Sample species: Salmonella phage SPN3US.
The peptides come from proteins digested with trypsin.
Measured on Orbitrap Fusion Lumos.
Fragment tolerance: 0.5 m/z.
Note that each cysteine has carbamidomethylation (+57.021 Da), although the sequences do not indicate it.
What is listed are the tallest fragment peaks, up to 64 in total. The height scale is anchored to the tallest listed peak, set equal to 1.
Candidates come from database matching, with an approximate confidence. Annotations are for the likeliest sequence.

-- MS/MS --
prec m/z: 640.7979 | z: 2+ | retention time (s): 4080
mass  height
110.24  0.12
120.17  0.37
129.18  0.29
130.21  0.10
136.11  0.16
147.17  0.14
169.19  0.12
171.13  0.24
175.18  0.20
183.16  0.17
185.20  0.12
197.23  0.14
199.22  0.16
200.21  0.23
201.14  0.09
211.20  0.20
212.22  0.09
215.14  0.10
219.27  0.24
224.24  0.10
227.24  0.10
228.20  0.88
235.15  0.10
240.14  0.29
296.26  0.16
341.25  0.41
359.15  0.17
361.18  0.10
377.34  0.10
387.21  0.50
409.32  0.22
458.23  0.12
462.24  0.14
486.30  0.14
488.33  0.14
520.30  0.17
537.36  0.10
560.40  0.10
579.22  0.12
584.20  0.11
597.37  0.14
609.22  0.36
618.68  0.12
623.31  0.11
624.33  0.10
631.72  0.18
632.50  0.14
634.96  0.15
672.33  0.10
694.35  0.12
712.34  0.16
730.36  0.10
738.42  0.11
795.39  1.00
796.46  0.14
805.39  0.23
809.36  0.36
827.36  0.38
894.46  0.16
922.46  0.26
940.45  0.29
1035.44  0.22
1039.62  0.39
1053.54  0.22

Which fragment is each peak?
120.17 [F immonium], 175.18 [y(1)], 240.14 [b(2)], 359.15 [a(3)], 361.18 [y(3)], 387.21 [b(3)], 458.23 [a(4)], 462.24 [y(4)], 486.30 [b(4)], 609.22 [y(5)], 631.72 [prec-H2O 2+], 672.33 [b(6)], 738.42 [y(6)], 795.39 [y(7)], 796.46 [y(7) isotope], 894.46 [y(8)]

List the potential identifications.
[-17.0265]-QQFVGEFTGER
Probability: 0.99

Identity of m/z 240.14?
m/z 240.14 represents b(2), namely the first 2 residues (QQ), charge 1+.

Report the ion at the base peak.
That peak, m/z 795.39, is y(7): the last 7 residues (GEFTGER), charge 1+.

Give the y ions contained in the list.
y1, y3, y4, y5, y6, y7 and y8.